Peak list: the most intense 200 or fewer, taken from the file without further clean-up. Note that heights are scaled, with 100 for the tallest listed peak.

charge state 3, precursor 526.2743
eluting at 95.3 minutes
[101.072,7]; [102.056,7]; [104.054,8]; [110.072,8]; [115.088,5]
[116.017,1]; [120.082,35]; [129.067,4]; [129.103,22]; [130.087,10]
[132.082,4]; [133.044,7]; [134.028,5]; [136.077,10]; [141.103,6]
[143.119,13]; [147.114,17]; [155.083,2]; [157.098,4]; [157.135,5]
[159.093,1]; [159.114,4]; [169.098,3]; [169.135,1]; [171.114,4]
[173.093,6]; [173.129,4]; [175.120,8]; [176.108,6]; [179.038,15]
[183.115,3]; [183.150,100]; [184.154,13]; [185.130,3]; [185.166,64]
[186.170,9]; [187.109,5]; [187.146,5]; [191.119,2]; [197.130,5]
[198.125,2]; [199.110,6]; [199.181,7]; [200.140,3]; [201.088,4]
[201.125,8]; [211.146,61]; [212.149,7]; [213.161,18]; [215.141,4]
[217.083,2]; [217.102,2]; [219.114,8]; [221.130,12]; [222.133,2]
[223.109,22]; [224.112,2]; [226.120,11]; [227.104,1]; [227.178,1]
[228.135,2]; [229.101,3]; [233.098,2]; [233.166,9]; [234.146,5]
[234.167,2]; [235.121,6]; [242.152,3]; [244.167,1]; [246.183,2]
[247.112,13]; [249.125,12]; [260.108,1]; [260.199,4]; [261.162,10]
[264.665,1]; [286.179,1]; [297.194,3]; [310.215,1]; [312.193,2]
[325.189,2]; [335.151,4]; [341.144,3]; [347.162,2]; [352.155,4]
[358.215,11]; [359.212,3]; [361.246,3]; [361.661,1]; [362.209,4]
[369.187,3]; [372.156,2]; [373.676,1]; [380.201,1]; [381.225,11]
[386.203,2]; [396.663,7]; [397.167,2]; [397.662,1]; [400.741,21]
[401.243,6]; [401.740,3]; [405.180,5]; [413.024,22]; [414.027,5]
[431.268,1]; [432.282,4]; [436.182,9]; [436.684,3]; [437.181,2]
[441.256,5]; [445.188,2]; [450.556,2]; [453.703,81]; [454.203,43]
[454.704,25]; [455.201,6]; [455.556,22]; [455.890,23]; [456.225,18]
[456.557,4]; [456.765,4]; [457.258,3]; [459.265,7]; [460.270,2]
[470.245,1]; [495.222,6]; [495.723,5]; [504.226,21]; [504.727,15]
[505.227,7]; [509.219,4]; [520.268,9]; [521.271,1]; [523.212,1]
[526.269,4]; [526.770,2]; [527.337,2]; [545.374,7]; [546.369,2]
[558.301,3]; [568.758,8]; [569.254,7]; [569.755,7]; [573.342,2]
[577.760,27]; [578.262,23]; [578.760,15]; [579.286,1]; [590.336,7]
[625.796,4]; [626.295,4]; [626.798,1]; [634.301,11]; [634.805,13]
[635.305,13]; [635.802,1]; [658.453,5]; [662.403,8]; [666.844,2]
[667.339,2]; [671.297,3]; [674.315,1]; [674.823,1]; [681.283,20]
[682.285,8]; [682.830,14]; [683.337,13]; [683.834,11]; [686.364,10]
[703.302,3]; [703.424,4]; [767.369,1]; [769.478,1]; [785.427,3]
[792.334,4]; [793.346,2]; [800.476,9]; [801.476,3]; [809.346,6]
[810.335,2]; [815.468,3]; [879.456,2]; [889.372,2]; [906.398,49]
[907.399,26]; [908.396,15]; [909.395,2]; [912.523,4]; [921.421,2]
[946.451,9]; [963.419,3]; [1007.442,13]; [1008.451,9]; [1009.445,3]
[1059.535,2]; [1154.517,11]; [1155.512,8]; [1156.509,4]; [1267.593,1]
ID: VIPLFTPQ[+0.9840]C[+57.0215]GKC[+57.0215]R (almost certain, 99%)
Monoisotopic mass: 1575.7902 Da | Error: +6.9 ppm | Intensity explained: 49% | Backbone bonds with an ion: 9 of 12 | Observed mass: 1575.801 Da | Residues the ladder does not order: V1-I2, Q8-C9, G10-K11
Peak identities: y7(2+) 453.703, a2 185.166, y7 906.398, y7(2+) isotope 454.203, imm(F) 120.082, y9(2+) 577.760, y7 isotope 907.399, y7(2+) 2nd isotope 454.704, y11(3+) isotope 455.890, y9(2+) isotope 578.262, y11(3+) 455.556, y8(2+) 504.226, b2 213.161, y11(3+) 2nd isotope 456.225, y8(2+) isotope 504.727, y9(2+) 2nd isotope 578.760, y7 2nd isotope 908.396, y11(2+) 682.830, y8 1007.442, y11(2+) isotope 683.337, y10(2+) 2nd isotope 635.305, y10(2+) isotope 634.805, int. PLF 358.215, y11(2+) 2nd isotope 683.834, y10(2+) 634.301, y9 1154.517, y4 520.268, a2 isotope 186.170, y8 isotope 1008.451, y1 175.120, y9 isotope 1155.512, y9-H2O(2+) 568.758, int. PLFT 459.265, imm(C(cam)) 133.044, y9-H2O(2+) 2nd isotope 569.755, y8(2+) 2nd isotope 505.227, y9-H2O(2+) isotope 569.254, y6-NH3(2+) 396.663, y8-H2O(2+) 495.222, y7(2+) 3rd isotope 455.201, y6 809.346, y6(2+) 405.180, y8-H2O(2+) isotope 495.723, y10-NH3(2+) 625.796, y9 2nd isotope 1156.509, int. LFT 362.209, y2 335.151, y10-NH3(2+) isotope 626.295, y11(3+) 3rd isotope 456.557, y8 2nd isotope 1009.445, y7-NH3 889.372, y7 3rd isotope 909.395, y6-NH3(2+) isotope 397.167, y7-NH3(2+) 445.188, int. PLFT isotope 460.270, y11-NH3(2+) isotope 674.823, b3 310.215, y10(2+) 3rd isotope 635.802, y10 1267.593, y10-NH3(2+) 2nd isotope 626.798, y11-NH3(2+) 674.315, y4 isotope 521.271

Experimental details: The material is from Homo sapiens. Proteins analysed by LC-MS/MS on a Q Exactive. The sample: method: Q Exactive, LC-MS/MS. The proteins had been digested by trypsin. Fragmentation by HCD.